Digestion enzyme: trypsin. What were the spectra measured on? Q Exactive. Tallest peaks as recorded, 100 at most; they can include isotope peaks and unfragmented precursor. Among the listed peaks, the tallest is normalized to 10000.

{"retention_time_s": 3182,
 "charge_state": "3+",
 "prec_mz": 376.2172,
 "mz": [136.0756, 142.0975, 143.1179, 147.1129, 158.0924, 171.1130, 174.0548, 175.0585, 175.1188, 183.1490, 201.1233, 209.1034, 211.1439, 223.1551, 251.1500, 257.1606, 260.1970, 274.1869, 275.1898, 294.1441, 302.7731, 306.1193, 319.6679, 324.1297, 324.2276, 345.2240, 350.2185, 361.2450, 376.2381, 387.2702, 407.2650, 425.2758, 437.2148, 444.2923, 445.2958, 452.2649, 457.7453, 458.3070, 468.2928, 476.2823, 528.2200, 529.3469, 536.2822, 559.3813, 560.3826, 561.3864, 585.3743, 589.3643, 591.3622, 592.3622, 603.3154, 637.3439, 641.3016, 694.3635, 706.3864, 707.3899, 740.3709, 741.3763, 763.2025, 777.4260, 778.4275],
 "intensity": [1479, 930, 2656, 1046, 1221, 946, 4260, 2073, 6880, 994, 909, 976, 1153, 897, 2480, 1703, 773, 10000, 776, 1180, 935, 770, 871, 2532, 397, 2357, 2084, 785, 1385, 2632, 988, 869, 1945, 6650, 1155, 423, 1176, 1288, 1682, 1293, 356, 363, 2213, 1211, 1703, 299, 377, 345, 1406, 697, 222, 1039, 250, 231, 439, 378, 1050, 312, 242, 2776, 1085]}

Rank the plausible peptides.
VLHAN[Deamidated]FGIVR
Certainty: high

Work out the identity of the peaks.
internal GI-CO at 143.1179 | y1-NH3 at 158.0924 | internal GI at 171.1130 | y1 at 175.1188 | internal HA at 209.1034 | internal LH-CO at 223.1551 | internal LH at 251.1500 | y2-NH3 at 257.1606 | y2 at 274.1869 | y2 iso1 at 275.1898 | internal HAN[Deamidated] at 324.1297 | b3 at 350.2185 | y3 at 387.2702 | internal LHAN[Deamidated] at 437.2148 | y4 at 444.2923 | y4 iso1 at 445.2958 | y8^2+ at 457.7453 | b5 at 536.2822 | y5 at 591.3622 | y5 iso1 at 592.3622 | y6 at 706.3864 | y6 iso1 at 707.3899 | b7 at 740.3709 | b7 iso1 at 741.3763 | y7 at 777.4260 | y7 iso1 at 778.4275

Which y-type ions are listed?
y1, y2, y3, y4, y5, y6, y7 and y8.